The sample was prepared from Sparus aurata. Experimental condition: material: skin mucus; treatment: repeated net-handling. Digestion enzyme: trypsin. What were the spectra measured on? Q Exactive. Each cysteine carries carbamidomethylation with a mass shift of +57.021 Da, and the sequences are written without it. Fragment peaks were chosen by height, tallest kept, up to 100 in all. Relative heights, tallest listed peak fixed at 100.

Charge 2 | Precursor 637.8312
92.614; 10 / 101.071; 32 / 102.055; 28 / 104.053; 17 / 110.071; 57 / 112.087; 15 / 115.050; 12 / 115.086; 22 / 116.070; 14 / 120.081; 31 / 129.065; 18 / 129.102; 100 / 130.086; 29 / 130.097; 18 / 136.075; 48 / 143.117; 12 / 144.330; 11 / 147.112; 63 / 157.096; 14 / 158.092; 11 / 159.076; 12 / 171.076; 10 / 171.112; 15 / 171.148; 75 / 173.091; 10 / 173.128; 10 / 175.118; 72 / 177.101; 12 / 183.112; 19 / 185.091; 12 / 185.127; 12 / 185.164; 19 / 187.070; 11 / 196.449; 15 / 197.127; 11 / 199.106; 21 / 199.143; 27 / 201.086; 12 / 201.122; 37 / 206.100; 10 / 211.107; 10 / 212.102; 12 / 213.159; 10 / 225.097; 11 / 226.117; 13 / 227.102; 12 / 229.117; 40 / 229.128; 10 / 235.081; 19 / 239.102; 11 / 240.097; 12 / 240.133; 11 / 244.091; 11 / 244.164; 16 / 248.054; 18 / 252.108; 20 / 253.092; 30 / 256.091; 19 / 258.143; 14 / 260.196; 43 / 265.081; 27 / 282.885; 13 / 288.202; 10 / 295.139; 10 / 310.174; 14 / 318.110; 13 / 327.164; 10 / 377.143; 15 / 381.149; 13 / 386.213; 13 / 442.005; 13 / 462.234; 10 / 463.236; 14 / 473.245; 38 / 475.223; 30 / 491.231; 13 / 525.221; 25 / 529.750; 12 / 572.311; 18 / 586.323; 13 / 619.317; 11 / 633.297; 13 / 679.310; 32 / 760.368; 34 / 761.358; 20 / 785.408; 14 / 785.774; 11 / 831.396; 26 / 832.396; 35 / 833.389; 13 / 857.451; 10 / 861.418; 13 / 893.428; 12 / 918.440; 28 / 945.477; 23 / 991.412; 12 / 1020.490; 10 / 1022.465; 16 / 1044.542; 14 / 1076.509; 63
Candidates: {"VVGTGTGMVSPNR": "99%"}
Formula: C52H91N17O18S | Error: +2.3 ppm | Explained intensity: 22% | Bonds covered: 7 of 12 | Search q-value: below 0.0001 | Protein: HMG box domain containing 4a (HMGXB4, A0A671YMB7) | Position in protein: 489-501 | Species: Sparus aurata | Observed mass: 1273.648 Da | Residues whose order the peaks leave open: G3-T4, G7-V9, P11-N12
Fragment matches: a2 at 171.148, y1 at 175.118, y11 at 1076.509, y4 at 473.245, y7 at 760.368, y9 at 918.440, b2 at 199.143, immonium M at 104.053, immonium R-17 at 112.087, int VGT at 258.143, y8 at 861.418, y3 at 386.213, y11-18^2+ at 529.750, y1-17 at 158.092, int VGT-18 at 240.133